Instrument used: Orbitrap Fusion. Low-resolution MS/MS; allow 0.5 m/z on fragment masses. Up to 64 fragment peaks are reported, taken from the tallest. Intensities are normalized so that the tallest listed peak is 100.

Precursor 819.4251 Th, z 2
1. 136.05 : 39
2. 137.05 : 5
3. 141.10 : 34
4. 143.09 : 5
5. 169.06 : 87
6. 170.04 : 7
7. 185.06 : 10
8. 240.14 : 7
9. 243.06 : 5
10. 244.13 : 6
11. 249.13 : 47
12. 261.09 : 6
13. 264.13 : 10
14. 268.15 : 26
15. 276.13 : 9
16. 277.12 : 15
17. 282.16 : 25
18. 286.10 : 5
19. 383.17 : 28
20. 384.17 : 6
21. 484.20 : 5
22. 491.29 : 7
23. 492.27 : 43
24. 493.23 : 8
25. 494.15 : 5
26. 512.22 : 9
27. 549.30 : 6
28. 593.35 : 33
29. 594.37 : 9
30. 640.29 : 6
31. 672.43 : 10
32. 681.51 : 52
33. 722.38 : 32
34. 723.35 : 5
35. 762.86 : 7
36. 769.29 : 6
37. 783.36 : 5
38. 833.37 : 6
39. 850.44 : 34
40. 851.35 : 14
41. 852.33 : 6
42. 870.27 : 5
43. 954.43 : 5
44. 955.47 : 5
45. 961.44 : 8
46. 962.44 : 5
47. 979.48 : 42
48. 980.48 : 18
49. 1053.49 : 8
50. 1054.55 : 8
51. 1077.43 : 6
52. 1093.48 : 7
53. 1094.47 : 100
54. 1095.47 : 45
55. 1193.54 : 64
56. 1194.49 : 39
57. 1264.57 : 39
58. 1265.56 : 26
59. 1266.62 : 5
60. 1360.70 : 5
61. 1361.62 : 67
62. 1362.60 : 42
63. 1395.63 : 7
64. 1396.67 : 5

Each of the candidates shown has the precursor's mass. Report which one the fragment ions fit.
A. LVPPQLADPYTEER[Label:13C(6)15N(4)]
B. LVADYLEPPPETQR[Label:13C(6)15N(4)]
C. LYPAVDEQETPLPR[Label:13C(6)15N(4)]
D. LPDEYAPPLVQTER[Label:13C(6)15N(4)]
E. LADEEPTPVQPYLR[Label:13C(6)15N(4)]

C.

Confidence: almost certain
Ion assignments: {"y9": 1094.47, "y12": 1361.62, "y10": 1193.54, "y12^2+": 681.51, "a2": 249.13, "y9 13C": 1095.47, "y4": 492.27, "y8": 979.48, "y12 13C": 1362.60, "Imm-Y": 136.05, "y11": 1264.57, "y10 13C": 1194.49, "y7": 850.44, "y5": 593.35, "y6": 722.38, "y11 13C": 1265.56, "y2": 282.16, "y8 13C": 980.48, "b2": 277.12, "y7 13C": 851.35, "y1": 185.06, "y12-H2O^2+": 672.43, "y2-H2O": 264.13, "y5 13C": 594.37, "y8-H2O": 961.44, "y4 13C": 493.23, "y13^2+": 762.86, "y7-NH3": 833.37, "y9-NH3": 1077.43, "y6 13C": 723.35}